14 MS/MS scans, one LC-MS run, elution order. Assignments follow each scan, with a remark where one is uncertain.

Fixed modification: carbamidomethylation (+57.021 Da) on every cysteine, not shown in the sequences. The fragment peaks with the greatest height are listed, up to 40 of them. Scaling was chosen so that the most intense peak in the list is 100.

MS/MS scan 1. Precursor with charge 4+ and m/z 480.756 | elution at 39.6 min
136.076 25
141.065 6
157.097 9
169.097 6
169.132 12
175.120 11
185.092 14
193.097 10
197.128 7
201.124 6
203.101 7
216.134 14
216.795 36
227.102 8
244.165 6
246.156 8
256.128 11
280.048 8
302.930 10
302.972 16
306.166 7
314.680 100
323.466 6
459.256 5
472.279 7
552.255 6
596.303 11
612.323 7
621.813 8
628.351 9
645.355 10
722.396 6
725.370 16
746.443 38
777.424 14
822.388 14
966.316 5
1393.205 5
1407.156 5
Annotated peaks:
y1+	175.12
b2-H2O+	185.09
b2+	203.10
y2+	246.16
b3-H2O+	256.13
y5-NH3++	306.17
y5++	314.68
internal-PTKPGD	596.30
y11++	612.32
y5+	628.35
y13++	725.37
Sequence: TTAPVPEPTKPGDPREAR as its M+1 isotope, 90%

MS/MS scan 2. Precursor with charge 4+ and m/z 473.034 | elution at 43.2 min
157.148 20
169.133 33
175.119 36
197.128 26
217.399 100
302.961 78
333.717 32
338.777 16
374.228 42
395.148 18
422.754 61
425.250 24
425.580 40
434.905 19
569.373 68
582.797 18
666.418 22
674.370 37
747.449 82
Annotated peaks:
y1+	175.12
y6++	333.72
y5+	569.37
y6+	666.42
Sequence: QLRNEKDKPLPPLLAR as its M+1 isotope, 60%

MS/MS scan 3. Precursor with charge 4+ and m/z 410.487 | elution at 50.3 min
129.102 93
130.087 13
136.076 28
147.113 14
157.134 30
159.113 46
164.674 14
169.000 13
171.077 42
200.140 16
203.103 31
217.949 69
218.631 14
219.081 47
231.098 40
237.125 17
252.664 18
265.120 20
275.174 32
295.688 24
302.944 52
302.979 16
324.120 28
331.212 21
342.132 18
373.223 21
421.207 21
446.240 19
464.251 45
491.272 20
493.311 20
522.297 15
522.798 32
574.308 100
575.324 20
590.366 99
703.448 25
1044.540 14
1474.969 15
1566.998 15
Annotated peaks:
y1-H2O+	129.10
y1-NH3+	130.09
immonium Y	136.08
y1+	147.11
b2+	200.14
y5++	295.69
internal-PFK	373.22
b4-H2O+	446.24
b4+	464.25
y4+	493.31
y9-H2O++	522.30
y9-NH3++	522.80
y5+	590.37
y6+	703.45
Sequence: AKTYIQTELPFKAK as its M+1 isotope, 90%

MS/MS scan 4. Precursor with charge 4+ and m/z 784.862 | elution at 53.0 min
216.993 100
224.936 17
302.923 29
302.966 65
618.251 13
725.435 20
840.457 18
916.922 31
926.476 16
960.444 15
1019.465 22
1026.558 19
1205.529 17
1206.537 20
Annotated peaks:
y7+	725.44
y8+	840.46
b9+	1019.47
y10+	1026.56
b11+	1205.53
b11+ isotope	1206.54
Sequence: TSITDSREEEGVSESEDGGGSSVDSLAAHVK as its M+1 isotope, 60%

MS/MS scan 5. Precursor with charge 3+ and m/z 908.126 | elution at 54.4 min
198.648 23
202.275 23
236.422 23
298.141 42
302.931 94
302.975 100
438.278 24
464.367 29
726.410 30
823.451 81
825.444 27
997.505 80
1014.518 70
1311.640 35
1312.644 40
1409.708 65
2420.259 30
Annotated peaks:
internal-PAE	298.14
y6+	726.41
y7+	823.45
y9+	997.51
b11+	1014.52
b14+	1311.64
y12+	1312.64
y13+	1409.71
Sequence: AIDGGKNTSGLPAEPESVSSPPTLHMK as its M+2 isotope, 60%

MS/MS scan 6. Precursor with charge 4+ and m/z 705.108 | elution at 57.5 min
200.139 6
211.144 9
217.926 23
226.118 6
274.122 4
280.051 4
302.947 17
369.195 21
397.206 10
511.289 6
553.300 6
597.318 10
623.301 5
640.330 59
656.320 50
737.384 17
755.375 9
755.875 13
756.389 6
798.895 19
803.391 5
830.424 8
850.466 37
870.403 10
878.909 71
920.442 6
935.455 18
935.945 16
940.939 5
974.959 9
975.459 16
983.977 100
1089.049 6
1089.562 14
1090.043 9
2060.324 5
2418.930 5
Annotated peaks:
internal-PI	211.14
b2-H2O+	226.12
internal-IC	274.12
b7++	369.20
internal-PVAE	397.21
b5+	511.29
b6-NH3+	623.30
b6+	640.33
y16+++	656.32
b7+	737.38
y12++	755.38
y12++ isotope	755.88
y13++	798.90
y6+	803.39
b8+	850.47
y14-NH3++	870.40
y14++	878.91
y15++	935.46
y16-NH3++	975.46
y16++	983.98
y18++	1089.05
y9+	1089.56
Sequence: DKPVAEPIPICSFCLGTKEQNREK as its M+1 isotope, 90%

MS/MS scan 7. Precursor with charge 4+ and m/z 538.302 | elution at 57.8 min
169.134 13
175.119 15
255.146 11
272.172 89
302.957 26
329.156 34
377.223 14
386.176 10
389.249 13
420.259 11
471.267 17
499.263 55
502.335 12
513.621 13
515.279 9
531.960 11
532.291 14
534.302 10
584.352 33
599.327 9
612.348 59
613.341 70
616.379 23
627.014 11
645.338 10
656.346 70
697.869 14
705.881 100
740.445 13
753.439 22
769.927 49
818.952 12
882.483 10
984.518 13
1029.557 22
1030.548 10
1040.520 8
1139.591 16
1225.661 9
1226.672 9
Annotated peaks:
y1+	175.12
y2-NH3+	255.15
y2+	272.17
b3+	329.16
b4+	386.18
b8++	420.26
a5+	471.27
b5+	499.26
y13+++	513.62
a6+	584.35
y10++	599.33
b6+	612.35
b17+++	627.01
y5+	645.34
y11++	656.35
y12++	705.88
b7+	740.45
b14++	753.44
y13++	769.93
b15++	818.95
y8+	984.52
Sequence: RGN(+0.98)GLIKVNGRPLEMIEPR, 90%

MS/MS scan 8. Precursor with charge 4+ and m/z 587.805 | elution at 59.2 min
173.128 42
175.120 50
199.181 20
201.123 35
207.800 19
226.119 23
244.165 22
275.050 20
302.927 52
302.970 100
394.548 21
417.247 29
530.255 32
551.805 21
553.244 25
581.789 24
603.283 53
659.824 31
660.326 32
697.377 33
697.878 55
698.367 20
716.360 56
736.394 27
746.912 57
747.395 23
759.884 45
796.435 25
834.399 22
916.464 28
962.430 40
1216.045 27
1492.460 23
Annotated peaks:
y1+	175.12
y3+	417.25
y10++	603.28
y11++	659.82
y11++ isotope	660.33
b7+	716.36
y13++	759.88
b9+	916.46
y8+	962.43
Sequence: SVKQASDLSLIDKESDDVLER as its M+1 isotope, 90%

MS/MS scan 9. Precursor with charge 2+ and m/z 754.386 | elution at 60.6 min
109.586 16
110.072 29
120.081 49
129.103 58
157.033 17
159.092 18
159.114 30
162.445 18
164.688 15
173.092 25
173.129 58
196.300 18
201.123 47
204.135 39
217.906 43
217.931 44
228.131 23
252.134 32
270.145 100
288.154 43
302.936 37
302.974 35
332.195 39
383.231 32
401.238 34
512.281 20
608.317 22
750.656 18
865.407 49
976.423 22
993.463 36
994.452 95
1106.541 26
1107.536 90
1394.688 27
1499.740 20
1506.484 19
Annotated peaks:
immonium F	120.08
y1-H2O+	129.10
a2+	173.13
b2+	201.12
y2+	204.14
b3-H2O+	270.15
b3+	288.15
y3+	332.20
b4-H2O+	383.23
b4+	401.24
y7+	865.41
y8+	994.45
y9+	1107.54
y12+	1394.69
Sequence: ISSLLEEQFQ(+0.98)QGK, 85%; else ISSLLEEQFQQ(+0.98)GK, 5%; else ISSLLEEQ(+0.98)FQQGK, 5%

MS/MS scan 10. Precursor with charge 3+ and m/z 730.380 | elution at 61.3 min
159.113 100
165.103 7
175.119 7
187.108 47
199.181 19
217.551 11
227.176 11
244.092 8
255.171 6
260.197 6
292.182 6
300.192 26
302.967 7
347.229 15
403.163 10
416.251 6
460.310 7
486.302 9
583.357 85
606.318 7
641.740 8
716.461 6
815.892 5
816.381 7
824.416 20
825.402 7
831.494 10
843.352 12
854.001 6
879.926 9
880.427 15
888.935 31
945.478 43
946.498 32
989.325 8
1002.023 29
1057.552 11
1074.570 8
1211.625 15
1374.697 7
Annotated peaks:
a2+	159.11
b2+	187.11
internal-IL-CO	199.18
internal-IL	227.18
internal-QN(+0.98)	244.09
y2+	260.20
b3+	300.19
y3+	347.23
internal-LEC	403.16
y7++	416.25
y4+	460.31
y10++	606.32
y6+	716.46
y13-NH3++	815.89
y13++	824.42
y7+	831.49
y14-H2O++	879.93
y14-NH3++	880.43
y14++	888.94
y15++	945.48
y16++	1002.02
y9-NH3+	1057.55
y9+	1074.57
y10+	1211.63
y11+	1374.70
Sequence: SVILECLYHQN(+0.98)DKQISIK, 90%; else SVILECLYHQ(+0.98)NDKQISIK, 10%

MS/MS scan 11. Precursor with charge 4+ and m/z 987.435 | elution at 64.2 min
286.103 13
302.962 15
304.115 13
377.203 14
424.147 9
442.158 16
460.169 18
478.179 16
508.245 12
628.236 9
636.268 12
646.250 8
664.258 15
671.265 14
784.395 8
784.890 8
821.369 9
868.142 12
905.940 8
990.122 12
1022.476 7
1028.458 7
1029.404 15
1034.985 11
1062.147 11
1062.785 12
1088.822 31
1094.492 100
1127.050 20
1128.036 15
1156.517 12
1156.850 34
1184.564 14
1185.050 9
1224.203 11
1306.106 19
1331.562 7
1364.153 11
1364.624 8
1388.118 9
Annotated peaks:
internal-TSD-H2O	286.10
internal-TSD	304.12
y3+	377.20
b5-H2O+	460.17
b5+	478.18
y4+	508.25
a6+	636.27
b6-H2O+	646.25
b6+	664.26
internal-PTDNQD	671.27
y13++	784.40
y15++	905.94
y25+++	990.12
y9+	1022.48
y26+++	1028.46
y27+++	1062.15
y28+++	1094.49
y19++	1127.05
y29+++	1156.52
y29+++ isotope	1156.85
y20++	1184.56
y22++	1306.11
Sequence: SSTSDWPTDNQDGWDGKQENEERLFGSQEIMTEK as its M+2 isotope, 80%; else SSTSDWPTDN(+0.98)QDGWDGKQENEERLFGSQEIMTEK as its M+1 isotope, 5%

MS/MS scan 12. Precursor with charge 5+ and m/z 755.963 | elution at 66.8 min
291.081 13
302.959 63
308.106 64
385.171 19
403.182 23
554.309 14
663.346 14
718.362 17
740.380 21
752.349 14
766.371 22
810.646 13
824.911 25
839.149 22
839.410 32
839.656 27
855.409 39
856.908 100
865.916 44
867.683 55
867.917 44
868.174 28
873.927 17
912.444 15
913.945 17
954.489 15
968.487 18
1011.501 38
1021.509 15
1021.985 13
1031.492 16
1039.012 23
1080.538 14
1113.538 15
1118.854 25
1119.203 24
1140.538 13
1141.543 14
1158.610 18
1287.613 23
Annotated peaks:
b2+	308.11
b3-H2O+	403.18
y4+	554.31
y5+	740.38
y12++	766.37
y6+	855.41
y7+	954.49
y8+	1011.50
y9+	1140.54
y9+ isotope	1141.54
y10+	1287.61
Sequence: FCIDSENRIGNSGVEEIKGHPFFEGVDWEHIR as its M+2 isotope, 85%

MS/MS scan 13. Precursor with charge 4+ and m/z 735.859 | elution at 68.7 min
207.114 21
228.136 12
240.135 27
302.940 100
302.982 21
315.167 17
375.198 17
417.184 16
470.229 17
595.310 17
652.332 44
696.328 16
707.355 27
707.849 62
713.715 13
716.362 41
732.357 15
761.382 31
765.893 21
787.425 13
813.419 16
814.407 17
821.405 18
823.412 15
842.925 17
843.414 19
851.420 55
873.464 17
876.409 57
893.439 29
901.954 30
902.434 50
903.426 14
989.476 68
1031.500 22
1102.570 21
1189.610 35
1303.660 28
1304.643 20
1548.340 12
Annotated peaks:
internal-VQ	228.14
b2-H2O+	240.14
internal-NSL	315.17
y3+	375.20
b4-H2O+	470.23
y10++	595.31
y11++	652.33
y12-H2O++	707.36
y12-NH3++	707.85
y12++	716.36
y6+	761.38
y13++	765.89
y14-NH3++	814.41
y15-NH3++	842.93
y15++	851.42
y7+	876.41
y16-NH3++	893.44
y16++	901.95
b7+	902.43
b8+	989.48
y9+	1102.57
y10+	1189.61
y11+	1303.66
Sequence: EKTEWLDSFTGNVQNSLLDEEKAER as its M+2 isotope, 99%

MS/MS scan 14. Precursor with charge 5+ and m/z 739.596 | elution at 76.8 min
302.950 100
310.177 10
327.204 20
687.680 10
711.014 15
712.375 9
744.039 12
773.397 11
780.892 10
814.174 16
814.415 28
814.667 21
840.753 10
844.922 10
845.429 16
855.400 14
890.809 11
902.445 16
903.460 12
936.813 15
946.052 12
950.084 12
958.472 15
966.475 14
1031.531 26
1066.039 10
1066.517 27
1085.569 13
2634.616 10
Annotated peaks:
b3-NH3+	310.18
b3+	327.20
y18+++	711.01
y19+++	744.04
y14++	844.92
y14++ isotope	845.43
y15++	902.45
y16++	966.48
Sequence: LVNLYGLLHGLQAAVAQQDTLMEARFPEGPERR as its M+1 isotope, 55%

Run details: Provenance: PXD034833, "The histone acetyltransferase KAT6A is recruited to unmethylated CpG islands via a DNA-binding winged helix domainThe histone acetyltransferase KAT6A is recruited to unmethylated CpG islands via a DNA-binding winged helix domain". Species of origin: Homo sapiens. Affinity purification–mass spectrometry to identify interaction partners of the histone acetyltransferase KAT6A. FLAG-HA-tagged wild-type KAT6A, a winged helix WH1 KQ-AA DNA-binding mutant and a FLAG-HA-GFP control were stably expressed in HEK293 cells and immunoprecipitated, in biological triplicates. Experimental condition: strain: HEK293; material: cells; extract: FLAG immunoprecipitation. Proteolysis: trypsin. Fragmentation: HCD; instrument: Q Exactive HF.